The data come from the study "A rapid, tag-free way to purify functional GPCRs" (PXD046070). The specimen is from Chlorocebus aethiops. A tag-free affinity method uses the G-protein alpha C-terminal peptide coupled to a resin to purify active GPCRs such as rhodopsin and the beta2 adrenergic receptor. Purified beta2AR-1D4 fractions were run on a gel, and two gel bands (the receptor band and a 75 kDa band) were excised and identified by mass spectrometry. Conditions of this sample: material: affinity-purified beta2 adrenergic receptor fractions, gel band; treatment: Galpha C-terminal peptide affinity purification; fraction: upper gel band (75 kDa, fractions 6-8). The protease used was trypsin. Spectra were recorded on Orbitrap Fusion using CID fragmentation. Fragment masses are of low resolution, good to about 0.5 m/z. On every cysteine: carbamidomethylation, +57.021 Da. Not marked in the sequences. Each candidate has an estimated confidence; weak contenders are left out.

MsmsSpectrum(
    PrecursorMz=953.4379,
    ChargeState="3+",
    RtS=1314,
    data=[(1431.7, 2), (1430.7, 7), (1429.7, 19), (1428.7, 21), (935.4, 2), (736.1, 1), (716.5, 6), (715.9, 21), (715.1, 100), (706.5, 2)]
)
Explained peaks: b14 = 1428.7, b14 2+ = 715.1, b14 isotope = 1429.7
Best candidate: TQDEVAVAPADHHGPSDEEQGSLPEDK
Chance of being right: 0.30